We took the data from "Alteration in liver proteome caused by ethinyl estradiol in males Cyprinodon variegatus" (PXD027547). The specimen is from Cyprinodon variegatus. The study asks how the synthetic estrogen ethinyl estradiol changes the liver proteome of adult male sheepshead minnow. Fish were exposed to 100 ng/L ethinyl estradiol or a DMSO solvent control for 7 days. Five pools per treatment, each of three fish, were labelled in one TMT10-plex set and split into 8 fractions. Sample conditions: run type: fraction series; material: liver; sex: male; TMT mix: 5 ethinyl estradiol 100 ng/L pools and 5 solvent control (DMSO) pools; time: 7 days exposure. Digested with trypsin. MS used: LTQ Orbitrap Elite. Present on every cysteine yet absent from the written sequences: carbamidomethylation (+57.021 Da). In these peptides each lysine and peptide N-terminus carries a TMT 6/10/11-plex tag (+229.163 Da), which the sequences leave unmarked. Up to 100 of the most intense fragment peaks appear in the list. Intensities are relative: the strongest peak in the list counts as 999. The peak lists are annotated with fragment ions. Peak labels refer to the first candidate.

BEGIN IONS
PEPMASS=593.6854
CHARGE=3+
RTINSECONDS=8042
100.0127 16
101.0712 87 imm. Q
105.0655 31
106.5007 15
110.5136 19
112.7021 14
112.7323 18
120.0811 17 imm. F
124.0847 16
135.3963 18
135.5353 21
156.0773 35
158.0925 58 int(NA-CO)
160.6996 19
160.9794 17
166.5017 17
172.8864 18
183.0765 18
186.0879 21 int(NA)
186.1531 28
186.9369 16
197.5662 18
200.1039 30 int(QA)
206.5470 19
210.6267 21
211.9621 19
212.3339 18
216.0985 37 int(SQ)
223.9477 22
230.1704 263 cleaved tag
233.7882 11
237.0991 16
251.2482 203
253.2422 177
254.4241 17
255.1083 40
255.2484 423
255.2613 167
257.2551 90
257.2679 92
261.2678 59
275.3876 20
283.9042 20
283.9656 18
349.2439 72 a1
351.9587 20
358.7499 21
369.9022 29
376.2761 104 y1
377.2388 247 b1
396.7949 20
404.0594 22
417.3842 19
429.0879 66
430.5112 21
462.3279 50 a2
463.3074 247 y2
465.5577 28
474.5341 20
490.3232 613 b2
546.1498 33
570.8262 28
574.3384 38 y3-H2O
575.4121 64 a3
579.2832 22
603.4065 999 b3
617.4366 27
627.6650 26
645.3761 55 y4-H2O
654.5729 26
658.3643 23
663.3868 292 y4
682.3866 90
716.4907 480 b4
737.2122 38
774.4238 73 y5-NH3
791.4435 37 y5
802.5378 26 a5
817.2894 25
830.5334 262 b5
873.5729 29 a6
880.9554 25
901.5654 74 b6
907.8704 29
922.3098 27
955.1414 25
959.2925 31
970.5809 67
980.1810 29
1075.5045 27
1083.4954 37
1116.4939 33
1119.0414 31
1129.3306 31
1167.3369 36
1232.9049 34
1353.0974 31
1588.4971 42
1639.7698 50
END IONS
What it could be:
#1 FLILNASQAESK (confident)
PTMs: only the fixed ones
Mass error: -0.0 ppm
Intensity explained: 59%
Bond coverage: 10 of 11
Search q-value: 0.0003
Organism: Cyprinodon variegatus